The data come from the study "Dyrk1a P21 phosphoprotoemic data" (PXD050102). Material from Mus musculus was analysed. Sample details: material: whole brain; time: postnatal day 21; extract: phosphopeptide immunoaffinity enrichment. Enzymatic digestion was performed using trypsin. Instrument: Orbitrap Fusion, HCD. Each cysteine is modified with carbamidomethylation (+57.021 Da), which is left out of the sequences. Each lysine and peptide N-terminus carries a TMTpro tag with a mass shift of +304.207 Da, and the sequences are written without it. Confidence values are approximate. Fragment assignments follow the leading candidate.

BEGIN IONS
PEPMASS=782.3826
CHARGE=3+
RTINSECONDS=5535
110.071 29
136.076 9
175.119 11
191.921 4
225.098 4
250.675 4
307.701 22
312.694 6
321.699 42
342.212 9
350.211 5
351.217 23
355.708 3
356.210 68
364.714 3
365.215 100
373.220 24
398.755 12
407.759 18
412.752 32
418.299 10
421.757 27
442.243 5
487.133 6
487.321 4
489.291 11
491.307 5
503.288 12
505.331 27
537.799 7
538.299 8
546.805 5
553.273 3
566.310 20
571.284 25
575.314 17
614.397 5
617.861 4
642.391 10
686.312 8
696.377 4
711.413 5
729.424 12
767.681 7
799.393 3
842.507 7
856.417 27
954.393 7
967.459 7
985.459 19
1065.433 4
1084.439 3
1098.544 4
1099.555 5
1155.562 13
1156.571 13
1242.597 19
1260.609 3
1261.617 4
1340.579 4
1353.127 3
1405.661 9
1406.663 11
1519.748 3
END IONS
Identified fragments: 365.22 (b4 2+), 356.21 (b4-H2O 2+), 321.70 (b3 2+), 412.75 (b5-H2O 2+), 110.07 (Imm-H), 421.76 (b5 2+), 505.33 (b2), 856.42 (y8-H3PO4), 571.28 (y5-H3PO4), 373.22 (y3), 566.31 (b8-H2O 2+), 1242.60 (y12-H3PO4), 985.46 (y9-H3PO4), 575.31 (b8 2+), 1156.57 (y11-H3PO4 13C), 1155.56 (y11-H3PO4), 503.29 (b6 2+), 729.42 (b4), 175.12 (y1), 1406.66 (y13-H3PO4 13C), 642.39 (b3), 418.30 (b1), 1405.66 (y13-H3PO4), 136.08 (Imm-Y), 538.30 (b7-H2O 2+ 13C), 686.31 (y6-H3PO4), 537.80 (b7-H2O 2+), 954.39 (y8), 842.51 (b5), 312.69 (b3-H2O 2+), 546.81 (b7 2+), 442.24 (y4-H3PO4), 711.41 (b4-H2O), 614.40 (a3), 1099.56 (y10-H3PO4 13C), 487.32 (b2-H2O), 1098.54 (y10-H3PO4), 1340.58 (y12), 225.10 (internal SH), 696.38 (b10 2+), 1065.43 (y9-H2O), 799.39 (y7-H3PO4)
Sequence: ISHSLYSGIEGLDES[+79.9663]PTR
Certainty: secure, 99%
Formula: C92[13C]7H159N24[15N]2O37P | Theoretical neutral mass: 2344.1273 Da | Precursor error: -0.6 ppm | Cleavages seen: 11 of 17 | Organism: Mus musculus